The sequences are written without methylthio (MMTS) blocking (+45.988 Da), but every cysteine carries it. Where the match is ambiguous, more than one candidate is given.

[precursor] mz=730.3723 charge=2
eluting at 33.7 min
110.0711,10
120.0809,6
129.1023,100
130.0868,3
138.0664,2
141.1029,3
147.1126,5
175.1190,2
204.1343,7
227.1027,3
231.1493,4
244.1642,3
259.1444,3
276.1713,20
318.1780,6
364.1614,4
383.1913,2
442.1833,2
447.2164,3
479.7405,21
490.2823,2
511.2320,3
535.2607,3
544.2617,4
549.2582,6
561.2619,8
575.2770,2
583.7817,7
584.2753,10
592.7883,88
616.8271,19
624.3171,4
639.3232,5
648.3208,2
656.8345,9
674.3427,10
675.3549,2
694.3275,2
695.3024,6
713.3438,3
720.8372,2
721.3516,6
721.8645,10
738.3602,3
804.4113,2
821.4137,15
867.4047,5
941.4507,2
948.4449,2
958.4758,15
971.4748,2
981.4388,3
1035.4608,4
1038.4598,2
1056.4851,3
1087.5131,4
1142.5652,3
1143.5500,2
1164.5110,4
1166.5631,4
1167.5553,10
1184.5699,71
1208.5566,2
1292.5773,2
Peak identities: {"147.1126": "y(1)", "204.1343": "y(2)", "318.1780": "y(3)", "447.2164": "y(4)", "561.2619": "y(5)", "674.3427": "y(6)", "821.4137": "y(7)", "958.4758": "y(8)", "479.7405": "y(8)(2+)", "1087.5131": "y(9)", "544.2617": "y(9)(2+)", "1184.5699": "y(10)", "592.7883": "y(10)(2+)", "656.8345": "y(11)(2+)", "276.1713": "b(2)", "639.3232": "b(5)", "1142.5652": "b(9)", "129.1023": "y(1)-H2O", "130.0868": "y(1)-NH3", "941.4507": "y(8)-NH3", "535.2607": "y(9)-H2O(2+)", "1166.5631": "y(10)-H2O", "583.7817": "y(10)-H2O(2+)", "584.2753": "y(10)-NH3(2+)", "259.1444": "b(2)-NH3", "721.8645": "precursor-NH3(2+)", "227.1027": "int. PE", "364.1614": "int. PEH", "511.2320": "int. PEHF", "624.3171": "int. PEHFL", "738.3602": "int. PEHFLN", "110.0711": "H immonium", "120.0809": "F immonium"}
Suggested sequence: FKPEHFLNENGK
Match probability: 0.99
Other candidates: nothing close
Molecular formula: C67H98N18O19 | Calculated mass: 1458.7256 Da | Bond coverage: 11 of 11 | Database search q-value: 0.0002 | Source protein: Cytochrome P450 2E1 (Cyp2e1, P05182) | Species: Rattus norvegicus | Neutral mass: 1458.730 Da | Stretches of unproven order: none

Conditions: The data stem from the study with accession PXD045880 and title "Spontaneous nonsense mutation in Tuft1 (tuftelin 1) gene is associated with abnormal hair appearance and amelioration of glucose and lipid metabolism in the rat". Organism(s): Rattus norvegicus. Recorded for this sample: strain: BXH6 recombinant inbred; material: liver; genotype: wild type. The digesting enzyme was trypsin. MS instrument: Orbitrap Exploris 480 | fragmentation: HCD.